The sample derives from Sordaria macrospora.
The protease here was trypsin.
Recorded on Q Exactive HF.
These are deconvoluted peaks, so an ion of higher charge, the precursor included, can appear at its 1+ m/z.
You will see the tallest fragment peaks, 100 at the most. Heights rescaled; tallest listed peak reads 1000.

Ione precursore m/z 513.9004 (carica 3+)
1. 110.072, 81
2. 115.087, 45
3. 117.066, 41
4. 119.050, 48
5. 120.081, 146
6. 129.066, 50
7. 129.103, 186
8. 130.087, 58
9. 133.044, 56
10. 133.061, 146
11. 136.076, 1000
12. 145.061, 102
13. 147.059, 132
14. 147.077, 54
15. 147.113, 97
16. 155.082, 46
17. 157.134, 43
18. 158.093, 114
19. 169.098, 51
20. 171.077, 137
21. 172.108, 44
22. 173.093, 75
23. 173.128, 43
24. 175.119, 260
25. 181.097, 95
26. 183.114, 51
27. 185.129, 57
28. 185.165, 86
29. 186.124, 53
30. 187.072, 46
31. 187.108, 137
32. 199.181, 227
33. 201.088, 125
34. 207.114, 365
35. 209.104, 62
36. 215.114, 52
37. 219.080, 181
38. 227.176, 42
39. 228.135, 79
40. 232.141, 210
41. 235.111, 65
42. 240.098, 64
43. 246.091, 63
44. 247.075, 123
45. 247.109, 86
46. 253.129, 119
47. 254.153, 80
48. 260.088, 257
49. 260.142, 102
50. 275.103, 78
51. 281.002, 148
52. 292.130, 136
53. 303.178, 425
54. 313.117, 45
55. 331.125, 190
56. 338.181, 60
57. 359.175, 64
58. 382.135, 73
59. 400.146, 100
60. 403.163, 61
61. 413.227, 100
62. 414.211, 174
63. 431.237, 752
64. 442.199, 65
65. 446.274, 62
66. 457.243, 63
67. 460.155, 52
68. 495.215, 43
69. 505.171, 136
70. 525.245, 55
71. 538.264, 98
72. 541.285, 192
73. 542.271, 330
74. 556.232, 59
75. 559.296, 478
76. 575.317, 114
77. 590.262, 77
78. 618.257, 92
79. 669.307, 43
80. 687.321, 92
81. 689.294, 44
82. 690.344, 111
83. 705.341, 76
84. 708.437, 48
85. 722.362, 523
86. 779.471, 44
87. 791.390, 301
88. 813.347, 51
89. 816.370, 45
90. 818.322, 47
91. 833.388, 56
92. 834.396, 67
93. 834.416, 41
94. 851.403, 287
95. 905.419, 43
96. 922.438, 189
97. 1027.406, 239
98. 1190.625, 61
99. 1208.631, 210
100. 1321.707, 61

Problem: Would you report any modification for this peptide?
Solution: Yes, record propionamide on C5.

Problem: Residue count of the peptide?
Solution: Peptide length = 14 residues.

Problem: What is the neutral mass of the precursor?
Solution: 1538.679 Da, the result of (m/z minus 1.00728) times 3.

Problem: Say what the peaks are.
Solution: imm(Y) 136.076, y4+ 431.237, y6+ 722.362, y5+ 559.296, y3+ 303.178, y5-NH3+ 542.271, y7+ 851.403, y1+ 175.119, b3+ 260.088, y2+ 232.141, b4+ 331.125, y8+ 922.438, y4-NH3+ 414.211, int. YQ 292.130, b5+ 505.171, int. AE 201.088, y1-NH3+ 158.093, b2+ 145.061, y4-H2O+ 413.227, b6+ 618.257, a6+ 590.262, int. AE-CO 173.093, int. AC[+71.0371]I 359.175, int. AC[+71.0371] 246.091, int. IA 185.129, y7-H2O+ 833.388, y2-NH3+ 215.114, int. AG 129.066, int. DA 187.072, b4-H2O+ 313.117, b7+ 689.294, y8-NH3+ 905.419, int. IA-CO 157.134, a2+ 117.066

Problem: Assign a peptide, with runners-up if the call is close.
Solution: SGDAC[+71.0371]IAEYQQAGR (90%)